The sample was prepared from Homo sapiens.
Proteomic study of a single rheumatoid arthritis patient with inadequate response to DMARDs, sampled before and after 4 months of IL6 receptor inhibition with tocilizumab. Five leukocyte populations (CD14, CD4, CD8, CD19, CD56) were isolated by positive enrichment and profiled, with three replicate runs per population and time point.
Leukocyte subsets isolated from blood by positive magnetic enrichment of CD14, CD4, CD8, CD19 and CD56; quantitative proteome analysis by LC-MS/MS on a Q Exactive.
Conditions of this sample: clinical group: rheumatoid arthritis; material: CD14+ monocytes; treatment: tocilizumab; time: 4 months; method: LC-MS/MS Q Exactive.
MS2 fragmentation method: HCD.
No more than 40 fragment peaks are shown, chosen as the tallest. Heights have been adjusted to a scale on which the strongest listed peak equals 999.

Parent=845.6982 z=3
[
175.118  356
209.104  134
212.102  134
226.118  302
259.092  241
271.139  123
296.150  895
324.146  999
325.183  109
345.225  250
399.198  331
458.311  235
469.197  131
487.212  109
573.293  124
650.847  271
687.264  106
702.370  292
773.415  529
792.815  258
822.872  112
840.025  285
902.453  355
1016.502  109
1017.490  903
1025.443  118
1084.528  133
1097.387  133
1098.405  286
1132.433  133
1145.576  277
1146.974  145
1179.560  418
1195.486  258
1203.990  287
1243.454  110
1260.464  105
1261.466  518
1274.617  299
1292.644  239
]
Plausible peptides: {"KNEDEEEEEEEKDEAEDLLGR": 0.99}
PTMs: none | Chemical formula: C101H159N27O49 | Matched intensity: 56% | Bond coverage: 13 of 20 | Taxon: Homo sapiens | Observed mass: 2534.073 Da | Residues the ladder does not order: E3-D4, E16-D17, L19-G20
Identified fragments: y1 (175.118), y3 (345.225), y4 (458.311), y6 (702.370), y7 (773.415), y8 (902.453), y9 (1017.490), y10 (1145.576), y10^2+ (573.293), y11 (1274.617), y19^2+ (1146.974), y20^2+ (1203.990), b4 (487.212), b9 (1132.433), b10 (1261.466), y14-17^2+ (822.872), y20-17^2+ (1195.486), b2-17 (226.118), b4-18 (469.197), b10-18 (1243.454), precursor-17^3+ (840.025), internal EE (259.092)